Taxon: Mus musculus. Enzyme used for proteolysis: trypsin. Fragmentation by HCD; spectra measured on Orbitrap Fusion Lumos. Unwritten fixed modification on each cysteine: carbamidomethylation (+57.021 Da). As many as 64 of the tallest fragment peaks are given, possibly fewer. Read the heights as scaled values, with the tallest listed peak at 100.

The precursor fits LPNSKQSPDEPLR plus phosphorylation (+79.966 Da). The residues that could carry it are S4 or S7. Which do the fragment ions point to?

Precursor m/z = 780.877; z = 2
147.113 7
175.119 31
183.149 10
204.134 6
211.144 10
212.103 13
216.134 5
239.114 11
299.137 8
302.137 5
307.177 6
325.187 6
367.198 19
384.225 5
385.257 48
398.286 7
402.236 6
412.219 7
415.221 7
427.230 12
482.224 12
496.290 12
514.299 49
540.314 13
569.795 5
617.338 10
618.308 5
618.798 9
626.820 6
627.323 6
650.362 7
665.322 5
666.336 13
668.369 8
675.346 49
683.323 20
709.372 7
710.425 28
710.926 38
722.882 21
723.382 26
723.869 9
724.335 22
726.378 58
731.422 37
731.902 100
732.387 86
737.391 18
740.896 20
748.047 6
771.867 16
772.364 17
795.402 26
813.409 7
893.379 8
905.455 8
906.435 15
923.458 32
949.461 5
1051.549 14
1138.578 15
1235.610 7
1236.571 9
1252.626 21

The observation of b5 at 540.314, b6 at 668.369 and y7 at 893.379 is consistent with S7 and inconsistent with S4. The modification is on S7: LPNSKQS[Phospho]PDEPLR.

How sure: 0.99
Peak annotations: 175.119 is y1, 385.257 is y3, 514.299 is y4, 726.378 is y6, 893.379 is y7, 1236.571 is y10, 724.335 is y12++, 211.144 is b2, 325.187 is b3, 412.219 is b4, 540.314 is b5, 668.369 is b6, 496.290 is y4-H2O, 795.402 is y7-H3PO4, 923.458 is y8-H3PO4, 1051.549 is y9-H3PO4, 1138.578 is y10-H3PO4, 569.795 is y10-H3PO4++, 1252.626 is y11-H3PO4, 626.820 is y11-H3PO4++, 675.346 is y12-H3PO4++, 307.177 is b3-H2O, 650.362 is b6-H2O, 737.391 is b7-H3PO4, 183.149 is a2, 384.225 is a4, 771.867 is parent-H2O++, 772.364 is parent-NH3++, 212.103 is internal-PN, 216.134 is internal-SK, 299.137 is internal-PNS, 427.230 is internal-PNSK, 627.323 is y11-H3PO4++ iso1